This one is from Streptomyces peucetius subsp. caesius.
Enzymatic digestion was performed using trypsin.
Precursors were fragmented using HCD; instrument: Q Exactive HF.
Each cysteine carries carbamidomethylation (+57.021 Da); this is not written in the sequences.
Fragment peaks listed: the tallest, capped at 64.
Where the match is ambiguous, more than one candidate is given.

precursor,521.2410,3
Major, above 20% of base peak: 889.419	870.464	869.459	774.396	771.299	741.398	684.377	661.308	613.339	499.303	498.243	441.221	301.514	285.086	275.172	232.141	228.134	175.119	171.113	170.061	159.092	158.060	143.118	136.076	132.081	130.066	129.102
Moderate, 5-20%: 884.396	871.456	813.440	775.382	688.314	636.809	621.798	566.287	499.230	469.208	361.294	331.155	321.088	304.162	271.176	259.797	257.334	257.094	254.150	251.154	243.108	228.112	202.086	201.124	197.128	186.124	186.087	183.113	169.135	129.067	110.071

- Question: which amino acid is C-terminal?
  Residue: arginine (R).

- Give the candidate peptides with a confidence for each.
  WDEGGKDIYGHER
Estimated confidence: 99%

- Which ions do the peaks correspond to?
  [(110.071, "imm. H"), (136.076, "imm. Y"), (159.092, "imm. W"), (175.119, "y1"), (304.162, "y2"), (331.155, "y5 2+"), (441.221, "y3"), (498.243, "y4"), (566.287, "y10 2+"), (621.798, "y11-H2O 2+"), (661.308, "y5"), (688.314, "y12 2+"), (771.299, "b7-NH3"), (774.396, "y6"), (889.419, "y7")]

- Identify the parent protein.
  ATP-dependent 6-phosphofructokinase (pfkA, A0ABY6I228), residues 233 to 245.

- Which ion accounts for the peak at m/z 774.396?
  At m/z 774.396 the ion is y6, which denotes the last 6 residues (IYGHER), charge 1+.

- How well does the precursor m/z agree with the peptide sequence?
  m/z (calc) = 521.2392; error = +3.5 ppm.